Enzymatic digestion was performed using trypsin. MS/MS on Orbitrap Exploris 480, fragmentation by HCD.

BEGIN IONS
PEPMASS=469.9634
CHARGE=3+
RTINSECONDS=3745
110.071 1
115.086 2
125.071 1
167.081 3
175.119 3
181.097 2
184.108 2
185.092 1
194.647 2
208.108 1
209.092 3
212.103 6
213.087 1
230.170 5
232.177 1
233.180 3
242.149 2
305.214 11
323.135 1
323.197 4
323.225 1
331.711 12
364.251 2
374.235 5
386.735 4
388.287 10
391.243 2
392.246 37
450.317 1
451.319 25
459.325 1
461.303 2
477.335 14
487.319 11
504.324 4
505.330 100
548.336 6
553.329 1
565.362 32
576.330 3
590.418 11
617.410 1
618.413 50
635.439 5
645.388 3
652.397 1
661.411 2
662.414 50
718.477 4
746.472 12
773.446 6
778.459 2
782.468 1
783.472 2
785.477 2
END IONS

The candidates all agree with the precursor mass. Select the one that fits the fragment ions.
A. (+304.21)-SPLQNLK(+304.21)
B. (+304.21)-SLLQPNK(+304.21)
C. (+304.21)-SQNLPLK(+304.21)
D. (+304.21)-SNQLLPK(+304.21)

(+304.21)-SLLQPNK(+304.21), candidate B. b and y ions matched in the spectrum: 2 for A, 8 for B, 2 for C and 2 for D.

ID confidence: near certain
Ion assignments: 451.319: y1, 565.362: y2, 662.414: y3, 331.711: y3^2, 392.246: b1, 505.330: b2, 618.413: b3, 746.472: b4, 548.336: y2-NH3, 645.388: y3-NH3, 323.197: y3-NH3^2, 773.446: y4-NH3, 487.319: b2-H2O, 364.251: a1, 477.335: a2, 590.418: a3, 718.477: a4, 184.108: internal PN-CO, 212.103: internal PN, 242.149: internal LQ, 305.214: tag ion